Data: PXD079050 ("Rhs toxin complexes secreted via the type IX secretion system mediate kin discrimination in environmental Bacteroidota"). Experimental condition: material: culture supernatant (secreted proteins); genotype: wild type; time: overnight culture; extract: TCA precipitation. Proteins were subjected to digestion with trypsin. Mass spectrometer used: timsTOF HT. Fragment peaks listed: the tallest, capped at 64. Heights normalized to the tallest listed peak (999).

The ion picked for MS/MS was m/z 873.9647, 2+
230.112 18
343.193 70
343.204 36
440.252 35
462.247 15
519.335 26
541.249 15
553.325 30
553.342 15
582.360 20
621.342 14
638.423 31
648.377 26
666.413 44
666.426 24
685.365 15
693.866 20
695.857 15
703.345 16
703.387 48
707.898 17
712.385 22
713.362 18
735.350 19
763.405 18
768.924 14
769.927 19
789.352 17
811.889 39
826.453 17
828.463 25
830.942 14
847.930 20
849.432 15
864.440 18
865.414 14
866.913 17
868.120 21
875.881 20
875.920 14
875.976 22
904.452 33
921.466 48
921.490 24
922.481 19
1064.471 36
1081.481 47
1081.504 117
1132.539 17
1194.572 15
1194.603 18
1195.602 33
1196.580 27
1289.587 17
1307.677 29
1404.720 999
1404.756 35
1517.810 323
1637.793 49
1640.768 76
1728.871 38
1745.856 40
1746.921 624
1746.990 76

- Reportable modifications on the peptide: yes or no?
  Yes, the following: carbamidomethylation on C7.

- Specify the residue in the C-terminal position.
  Lysine (K)

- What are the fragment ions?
  230.112 is b2; 343.193 is b3; 440.252 is b4; 519.335 is y4; 541.249 is y9 2+; 553.342 is b5; 638.423 is a6; 648.377 is y5; 666.413 is b6; 693.866 is y12-H2O 2+; 763.405 is y6; 826.453 is b7; 864.440 is y7; 904.452 is y8-NH3; 921.466 is y8; 1064.471 is y9-NH3; 1081.504 is y9; 1194.572 is y10; 1307.677 is y11; 1404.720 is y12; 1517.810 is y13; 1746.921 is parent

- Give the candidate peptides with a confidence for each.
  - TQIPLLC(cam)GTDEIMKK (high)